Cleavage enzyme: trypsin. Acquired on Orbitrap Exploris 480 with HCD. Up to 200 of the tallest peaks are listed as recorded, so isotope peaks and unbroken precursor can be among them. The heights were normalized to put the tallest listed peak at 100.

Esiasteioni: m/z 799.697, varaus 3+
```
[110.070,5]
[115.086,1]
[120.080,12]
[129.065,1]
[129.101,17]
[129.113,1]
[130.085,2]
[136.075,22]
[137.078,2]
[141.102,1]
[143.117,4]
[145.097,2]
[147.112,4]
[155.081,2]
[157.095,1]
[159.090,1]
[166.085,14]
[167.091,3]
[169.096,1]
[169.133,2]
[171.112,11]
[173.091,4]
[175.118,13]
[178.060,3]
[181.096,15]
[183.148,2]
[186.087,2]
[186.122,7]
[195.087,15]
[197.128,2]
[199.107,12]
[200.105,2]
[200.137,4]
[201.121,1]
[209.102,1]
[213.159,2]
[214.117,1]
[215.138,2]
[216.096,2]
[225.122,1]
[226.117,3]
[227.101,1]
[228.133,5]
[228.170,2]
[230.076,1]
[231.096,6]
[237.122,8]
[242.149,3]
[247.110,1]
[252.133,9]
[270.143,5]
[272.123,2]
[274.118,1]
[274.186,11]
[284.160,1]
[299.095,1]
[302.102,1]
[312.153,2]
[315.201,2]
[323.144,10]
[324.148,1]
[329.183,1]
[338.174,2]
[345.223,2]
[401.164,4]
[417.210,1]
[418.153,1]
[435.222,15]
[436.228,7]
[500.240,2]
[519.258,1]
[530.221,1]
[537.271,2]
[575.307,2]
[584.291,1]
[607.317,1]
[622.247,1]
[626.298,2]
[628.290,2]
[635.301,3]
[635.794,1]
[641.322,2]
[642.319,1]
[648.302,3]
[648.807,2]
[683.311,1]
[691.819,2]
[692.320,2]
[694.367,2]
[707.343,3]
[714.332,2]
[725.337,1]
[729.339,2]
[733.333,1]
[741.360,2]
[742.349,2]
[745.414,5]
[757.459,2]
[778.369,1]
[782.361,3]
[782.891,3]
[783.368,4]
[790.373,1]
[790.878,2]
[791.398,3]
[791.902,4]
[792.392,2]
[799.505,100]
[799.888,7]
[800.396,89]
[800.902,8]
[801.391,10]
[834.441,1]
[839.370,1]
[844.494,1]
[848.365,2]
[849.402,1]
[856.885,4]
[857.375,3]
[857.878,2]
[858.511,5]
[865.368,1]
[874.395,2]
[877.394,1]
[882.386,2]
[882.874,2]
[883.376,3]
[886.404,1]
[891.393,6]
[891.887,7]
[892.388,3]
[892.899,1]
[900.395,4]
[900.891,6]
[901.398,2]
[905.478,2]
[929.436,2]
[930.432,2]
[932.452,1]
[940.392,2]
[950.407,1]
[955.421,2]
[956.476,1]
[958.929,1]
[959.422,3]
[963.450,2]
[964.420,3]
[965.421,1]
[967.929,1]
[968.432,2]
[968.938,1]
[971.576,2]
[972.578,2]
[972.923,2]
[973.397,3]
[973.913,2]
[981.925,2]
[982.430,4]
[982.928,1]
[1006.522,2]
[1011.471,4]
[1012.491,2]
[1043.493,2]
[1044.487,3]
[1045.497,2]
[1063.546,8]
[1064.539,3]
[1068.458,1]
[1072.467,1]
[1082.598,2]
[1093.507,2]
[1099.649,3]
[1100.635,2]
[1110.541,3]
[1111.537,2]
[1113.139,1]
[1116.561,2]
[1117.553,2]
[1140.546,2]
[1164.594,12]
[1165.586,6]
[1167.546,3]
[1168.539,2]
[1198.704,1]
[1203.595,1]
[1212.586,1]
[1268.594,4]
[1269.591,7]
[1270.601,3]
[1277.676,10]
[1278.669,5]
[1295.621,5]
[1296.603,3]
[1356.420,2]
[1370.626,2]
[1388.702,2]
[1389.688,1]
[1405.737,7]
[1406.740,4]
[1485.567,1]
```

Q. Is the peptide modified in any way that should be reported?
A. No, nothing to report.

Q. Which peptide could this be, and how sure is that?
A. KVSPNDHANFGQSTNDSYPTAF (near certain)

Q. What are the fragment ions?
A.
110.070  immonium H
120.080  immonium F
136.075  immonium Y
137.078  immonium Y isotope
166.085  y1
228.170  b2
237.122  y2
252.133  internal PTA-H2O
270.143  internal PTA
284.160  internal VSP
315.201  b3
323.144  internal HAN
324.148  internal HAN isotope
338.174  y3
417.210  y4-H2O
418.153  internal STND
435.222  y4
436.228  y4 isotope
641.322  b6
642.319  b6 isotope
648.302  b12(2+)
648.807  b12(2+) isotope
683.311  b13-NH3(2+)
691.819  b13(2+)
692.320  b13(2+) isotope
733.333  b14-H2O(2+)
742.349  b14(2+)
848.365  b16-NH3(2+)
856.885  b16(2+)
891.393  b17-H2O(2+)
891.887  b17-H2O(2+) isotope
892.388  b17-H2O(2+) 2nd isotope
900.395  b17(2+)
900.891  b17(2+) isotope
901.398  b17(2+) 2nd isotope
963.450  b9
981.925  b18(2+)
982.430  b18(2+) isotope
982.928  b18(2+) 2nd isotope
1072.467  b20-NH3(2+)
1093.507  b10-NH3
1167.546  b11
1295.621  b12

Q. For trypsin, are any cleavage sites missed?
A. 1, C-terminal to K1.

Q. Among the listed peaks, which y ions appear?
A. y1, y2, y3 and y4.

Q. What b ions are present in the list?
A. b2, b3, b6, b9, b11, b12, b13, b14, b16, b17 and b18.